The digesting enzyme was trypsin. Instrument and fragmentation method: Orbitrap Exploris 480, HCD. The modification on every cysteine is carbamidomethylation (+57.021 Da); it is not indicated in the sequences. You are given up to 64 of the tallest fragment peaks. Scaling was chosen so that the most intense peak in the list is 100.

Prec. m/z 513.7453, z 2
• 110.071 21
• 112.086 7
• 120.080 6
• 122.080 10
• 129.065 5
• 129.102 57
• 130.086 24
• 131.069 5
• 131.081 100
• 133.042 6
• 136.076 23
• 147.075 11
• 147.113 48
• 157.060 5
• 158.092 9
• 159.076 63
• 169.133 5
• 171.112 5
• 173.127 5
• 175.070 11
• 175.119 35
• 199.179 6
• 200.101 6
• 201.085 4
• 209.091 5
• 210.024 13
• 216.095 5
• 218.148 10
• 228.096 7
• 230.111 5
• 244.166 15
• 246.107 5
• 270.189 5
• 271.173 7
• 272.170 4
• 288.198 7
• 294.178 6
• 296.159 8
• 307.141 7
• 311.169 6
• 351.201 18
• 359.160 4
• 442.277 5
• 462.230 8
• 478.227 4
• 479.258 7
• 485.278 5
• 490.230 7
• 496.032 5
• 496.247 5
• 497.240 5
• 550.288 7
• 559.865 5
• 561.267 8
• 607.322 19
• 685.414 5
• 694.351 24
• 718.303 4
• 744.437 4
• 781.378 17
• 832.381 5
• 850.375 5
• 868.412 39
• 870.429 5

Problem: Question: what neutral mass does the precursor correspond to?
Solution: 1025.476 Da, obtained as 2 × (m/z − 1.00728).

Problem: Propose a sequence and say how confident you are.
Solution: SASSSGAQGFK
Posterior probability: 99%

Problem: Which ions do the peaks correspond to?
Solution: 147.11 y1, 294.18 y2, 351.20 y3, 479.26 y4, 550.29 y5, 607.32 y6, 694.35 y7, 781.38 y8, 868.41 y9, 159.08 b2, 246.11 b3, 129.10 y1-H2O, 130.09 y1-NH3, 462.23 y4-NH3, 228.10 b3-H2O, 131.08 a2, 129.07 internal-GA, 147.08 internal-SS-CO, 157.06 internal-SS-H2O, 175.07 internal-SS, 200.10 internal-AQ, 216.10 internal-SGA, 120.08 Imm-F

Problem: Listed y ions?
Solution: y1, y2, y3, y4, y5, y6, y7, y8 and y9.

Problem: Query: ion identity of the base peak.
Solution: At m/z 131.081: a2, corresponding to the first 2 residues (SA), charge 1+, minus CO.